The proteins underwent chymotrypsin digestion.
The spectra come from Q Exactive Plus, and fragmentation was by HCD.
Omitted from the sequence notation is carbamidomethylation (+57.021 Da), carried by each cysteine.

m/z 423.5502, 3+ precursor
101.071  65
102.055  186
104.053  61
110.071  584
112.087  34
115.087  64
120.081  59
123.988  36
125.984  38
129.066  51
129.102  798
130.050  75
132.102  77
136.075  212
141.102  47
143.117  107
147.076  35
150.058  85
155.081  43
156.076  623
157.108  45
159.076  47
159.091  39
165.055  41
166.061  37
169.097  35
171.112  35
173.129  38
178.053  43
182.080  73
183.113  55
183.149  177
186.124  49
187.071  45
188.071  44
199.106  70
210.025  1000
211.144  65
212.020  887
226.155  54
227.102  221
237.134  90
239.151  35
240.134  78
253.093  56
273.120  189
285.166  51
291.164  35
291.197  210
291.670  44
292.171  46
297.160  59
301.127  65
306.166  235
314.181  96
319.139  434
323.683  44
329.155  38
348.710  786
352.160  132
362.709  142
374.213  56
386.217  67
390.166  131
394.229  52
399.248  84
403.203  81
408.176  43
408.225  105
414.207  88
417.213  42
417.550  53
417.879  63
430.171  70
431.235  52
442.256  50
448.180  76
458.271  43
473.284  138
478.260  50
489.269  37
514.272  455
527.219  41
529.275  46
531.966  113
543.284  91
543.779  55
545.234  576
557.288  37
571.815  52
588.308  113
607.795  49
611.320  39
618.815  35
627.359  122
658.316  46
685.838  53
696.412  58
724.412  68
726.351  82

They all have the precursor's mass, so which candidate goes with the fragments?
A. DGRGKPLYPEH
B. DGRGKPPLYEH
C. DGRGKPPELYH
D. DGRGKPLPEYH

(D)
b and y ions with a match: 11 for A, 8 for B, 8 for C and 13 for D.

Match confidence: near certain
Interpreted peaks: immonium E = 102.055, immonium H = 110.071, immonium R-NH3 = 112.087, immonium Y = 136.075, y1 = 156.076, y4^2+ = 273.120, b6-H2O^2+ = 297.160, y2-H2O = 301.127, b6^2+ = 306.166, y2 = 319.139, b3 = 329.155, b7^2+ = 362.709, internal PEY = 390.166, internal GRGK = 399.248, precursor-H2O^3+ = 417.550, precursor-NH3^3+ = 417.879, y3-H2O = 430.171, y3 = 448.180, b5 = 514.272, y4-H2O = 527.219, y4 = 545.234, b10^2+ = 557.288, b6 = 611.320, y5 = 658.316, a7 = 696.412, b7 = 724.412